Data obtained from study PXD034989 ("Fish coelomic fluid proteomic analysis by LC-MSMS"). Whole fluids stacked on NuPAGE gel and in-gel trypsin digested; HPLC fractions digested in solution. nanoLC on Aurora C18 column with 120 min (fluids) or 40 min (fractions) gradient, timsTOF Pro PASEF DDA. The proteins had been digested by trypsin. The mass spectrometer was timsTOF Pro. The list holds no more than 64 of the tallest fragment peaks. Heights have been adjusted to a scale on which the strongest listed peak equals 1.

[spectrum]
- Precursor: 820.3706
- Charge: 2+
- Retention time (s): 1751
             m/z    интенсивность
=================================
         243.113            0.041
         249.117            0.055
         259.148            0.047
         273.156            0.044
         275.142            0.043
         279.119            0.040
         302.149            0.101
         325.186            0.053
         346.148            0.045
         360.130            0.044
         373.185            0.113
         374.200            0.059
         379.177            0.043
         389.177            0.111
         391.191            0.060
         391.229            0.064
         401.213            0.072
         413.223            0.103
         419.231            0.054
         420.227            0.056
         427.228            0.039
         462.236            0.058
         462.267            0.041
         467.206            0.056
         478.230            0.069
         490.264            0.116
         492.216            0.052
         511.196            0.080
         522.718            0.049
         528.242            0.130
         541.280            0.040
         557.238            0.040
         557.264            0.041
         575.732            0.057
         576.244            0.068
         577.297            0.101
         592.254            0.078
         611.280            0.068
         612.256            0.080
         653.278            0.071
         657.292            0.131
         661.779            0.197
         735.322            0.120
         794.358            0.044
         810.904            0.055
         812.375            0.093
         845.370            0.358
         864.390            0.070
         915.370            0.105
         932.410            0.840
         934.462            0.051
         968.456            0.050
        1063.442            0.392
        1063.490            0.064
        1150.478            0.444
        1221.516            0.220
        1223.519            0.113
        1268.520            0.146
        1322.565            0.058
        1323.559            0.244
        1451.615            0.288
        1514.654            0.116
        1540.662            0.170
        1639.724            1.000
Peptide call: VAFTASMSSTEDTHR, probability 99%
PTMs: none
Molecular formula: C67H106N20O26S
Monoisotopic mass: 1638.7308 Da
Precursor error: -2.5 ppm
Explained intensity: 65%
Cleavages seen: 11 of 14
From protein: Complement C1q-like protein 2 (LOC113079181, A0A6P6NG75)
Position in protein: 74-88
Marked peaks:
* 413.223 = y3
* 528.242 = y4
* 657.292 = y5
* 845.370 = y7
* 932.410 = y8
* 1063.442 = y9
* 1150.478 = y10
* 1221.516 = y11
* 1322.565 = y12
* 661.779 = y12^2
* 735.322 = y13^2
* 1540.662 = y14
* 419.231 = b4
* 490.264 = b5
* 577.297 = b6
* 915.370 = y8-17
* 653.278 = y12-17^2
* 1451.615 = y13-18
* 401.213 = b4-18
* 864.390 = b9-18
* 391.229 = a4
* 462.267 = a5
* 1639.724 = prec